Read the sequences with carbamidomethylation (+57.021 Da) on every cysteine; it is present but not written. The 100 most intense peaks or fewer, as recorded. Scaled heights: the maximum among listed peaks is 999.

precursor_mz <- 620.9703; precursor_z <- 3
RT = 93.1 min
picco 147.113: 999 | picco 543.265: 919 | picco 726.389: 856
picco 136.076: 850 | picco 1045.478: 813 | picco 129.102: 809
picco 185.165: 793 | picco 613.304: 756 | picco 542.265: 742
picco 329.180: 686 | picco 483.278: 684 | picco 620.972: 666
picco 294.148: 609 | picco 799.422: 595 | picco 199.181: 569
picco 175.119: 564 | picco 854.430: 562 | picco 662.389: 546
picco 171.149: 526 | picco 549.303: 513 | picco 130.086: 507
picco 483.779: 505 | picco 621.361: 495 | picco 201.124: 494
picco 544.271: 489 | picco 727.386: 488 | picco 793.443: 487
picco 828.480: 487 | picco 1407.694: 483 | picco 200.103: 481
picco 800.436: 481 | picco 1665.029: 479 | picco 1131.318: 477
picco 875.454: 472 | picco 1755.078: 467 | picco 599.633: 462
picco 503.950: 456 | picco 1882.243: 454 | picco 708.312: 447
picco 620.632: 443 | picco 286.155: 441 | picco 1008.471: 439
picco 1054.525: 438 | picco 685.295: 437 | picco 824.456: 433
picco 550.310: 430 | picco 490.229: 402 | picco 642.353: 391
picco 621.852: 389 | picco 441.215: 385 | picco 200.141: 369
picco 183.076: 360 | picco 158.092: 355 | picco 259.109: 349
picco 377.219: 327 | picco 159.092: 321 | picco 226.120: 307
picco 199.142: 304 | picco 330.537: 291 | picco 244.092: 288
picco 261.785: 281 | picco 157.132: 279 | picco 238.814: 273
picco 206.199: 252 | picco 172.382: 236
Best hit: EFRQM[Oxidation]VEAQLATFM[Oxidation]K (0.99)
Modified residues: oxidation on M5 and oxidation on M14
Chemical formula: C81H129N21O25S2
Precursor mass error: -1.0 ppm
Intensity explained: 33%
From protein: Protein S100-A9 (S100a9, P31725)
Protein's organism: Mus musculus
Precursor neutral mass: 1859.889 Da
Order taken from the database: E1-M5, E7-Q9
Peaks accounted for: 129.102 [y(1)-H2O], 130.086 [y(1)-NH3], 147.113 [y(1)], 259.109 [b(2)-H2O], 294.148 [y(2)], 377.219 [y(3)-CH4SO], 441.215 [y(3)], 542.265 [y(4)], 543.265 [b(4)-H2O], 544.271 [b(4)-H2O M+1], 549.303 [y(5)-CH4SO], 613.304 [y(5)], 620.972 [prec(3+)], 662.389 [y(6)-CH4SO], 708.312 [b(5)], 726.389 [y(6)], 727.386 [y(6) M+1], 1054.525 [y(9)]

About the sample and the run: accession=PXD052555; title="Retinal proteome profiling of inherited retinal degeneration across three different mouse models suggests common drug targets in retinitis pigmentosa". Species: Mus musculus. Cleavage enzyme: trypsin. Mass spectrometer Q Exactive, fragmentation HCD.